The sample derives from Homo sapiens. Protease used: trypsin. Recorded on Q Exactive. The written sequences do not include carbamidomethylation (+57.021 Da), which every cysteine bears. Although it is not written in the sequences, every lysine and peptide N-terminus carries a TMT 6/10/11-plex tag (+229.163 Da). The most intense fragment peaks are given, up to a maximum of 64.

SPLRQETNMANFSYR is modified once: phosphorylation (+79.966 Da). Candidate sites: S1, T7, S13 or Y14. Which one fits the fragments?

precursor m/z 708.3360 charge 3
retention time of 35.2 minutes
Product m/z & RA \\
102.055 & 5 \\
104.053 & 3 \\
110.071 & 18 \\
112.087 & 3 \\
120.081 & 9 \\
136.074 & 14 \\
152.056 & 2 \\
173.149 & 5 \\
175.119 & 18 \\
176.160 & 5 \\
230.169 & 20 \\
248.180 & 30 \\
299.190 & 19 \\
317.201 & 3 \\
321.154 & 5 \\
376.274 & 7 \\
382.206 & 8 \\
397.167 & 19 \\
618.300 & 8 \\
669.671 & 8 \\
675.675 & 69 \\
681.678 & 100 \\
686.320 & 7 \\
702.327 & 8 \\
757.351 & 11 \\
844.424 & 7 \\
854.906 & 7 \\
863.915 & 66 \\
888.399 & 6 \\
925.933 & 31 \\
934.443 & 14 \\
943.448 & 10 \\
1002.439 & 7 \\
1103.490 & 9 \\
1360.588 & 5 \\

S1 carries the modification: S[Phospho]PLRQETNMANFSYR. Fits S1, not T7: b1 at 397.167, y14^2 at 863.915 and y9 at 1103.490. b1 at 397.167, y14^2 at 863.915 and y9 at 1103.490 will fit S1 but will not fit S13. On the basis of b1 at 397.167, y14^2 at 863.915 and y9 at 1103.490, the site that fits is S1, not Y14.

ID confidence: 0.99
Ion assignments:
ion	m/z
E immonium	102.055
M immonium	104.053
R-NH3 immonium	112.087
F immonium	120.081
Y immonium	136.074
y1	175.119
intact tag	230.169
y2-NH3	321.154
b4^2	382.206
b1	397.167
b8^2	618.300
precursor-H3PO4^3	675.675
y5	686.320
precursor-H2O^3	702.327
b13-H3PO4^2	844.424
y14-H2O^2	854.906
y14^2	863.915
y7	888.399
y8	1002.439
y9	1103.490
y11	1360.588